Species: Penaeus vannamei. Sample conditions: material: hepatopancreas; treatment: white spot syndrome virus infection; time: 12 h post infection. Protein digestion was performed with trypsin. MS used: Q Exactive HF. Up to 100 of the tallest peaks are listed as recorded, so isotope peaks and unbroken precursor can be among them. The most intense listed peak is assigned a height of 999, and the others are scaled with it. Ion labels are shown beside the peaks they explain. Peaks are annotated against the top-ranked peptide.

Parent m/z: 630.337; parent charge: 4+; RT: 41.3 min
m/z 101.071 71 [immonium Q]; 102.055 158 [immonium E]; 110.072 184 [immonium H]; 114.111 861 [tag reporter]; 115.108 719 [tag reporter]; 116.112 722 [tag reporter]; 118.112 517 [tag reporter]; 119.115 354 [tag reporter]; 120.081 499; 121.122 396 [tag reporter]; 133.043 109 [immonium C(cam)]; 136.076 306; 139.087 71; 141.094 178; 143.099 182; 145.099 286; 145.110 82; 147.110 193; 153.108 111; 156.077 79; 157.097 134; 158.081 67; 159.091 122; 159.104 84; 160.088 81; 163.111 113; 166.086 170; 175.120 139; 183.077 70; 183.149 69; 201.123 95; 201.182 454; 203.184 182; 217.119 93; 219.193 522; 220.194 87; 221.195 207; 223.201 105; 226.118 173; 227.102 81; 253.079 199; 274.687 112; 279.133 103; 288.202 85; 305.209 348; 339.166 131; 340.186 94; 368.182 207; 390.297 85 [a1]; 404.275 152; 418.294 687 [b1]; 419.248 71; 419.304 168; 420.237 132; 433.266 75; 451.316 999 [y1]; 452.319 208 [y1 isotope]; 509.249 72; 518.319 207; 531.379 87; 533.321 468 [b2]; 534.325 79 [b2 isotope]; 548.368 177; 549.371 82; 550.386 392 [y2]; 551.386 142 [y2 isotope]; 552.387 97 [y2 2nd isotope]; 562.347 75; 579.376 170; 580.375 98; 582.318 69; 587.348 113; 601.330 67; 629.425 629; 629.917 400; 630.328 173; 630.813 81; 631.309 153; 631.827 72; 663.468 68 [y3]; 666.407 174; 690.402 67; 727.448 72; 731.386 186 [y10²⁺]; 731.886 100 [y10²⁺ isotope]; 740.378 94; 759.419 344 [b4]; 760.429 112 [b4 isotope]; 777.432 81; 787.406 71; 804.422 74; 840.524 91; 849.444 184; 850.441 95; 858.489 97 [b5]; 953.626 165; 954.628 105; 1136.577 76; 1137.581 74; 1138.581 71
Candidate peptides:
  (+304.21)-LDPEVAQSLC(+57.02)GEDHIVK(+304.21) | 99%
Theoretical neutral mass: 2517.3358 Da; Share of listed intensity explained: 42%; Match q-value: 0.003; Precursor neutral mass: 2517.319 Da; Specificity: one end was not made by the enzyme; Residues whose order the peaks leave open: P3-E4, A6-Q7, S8-H14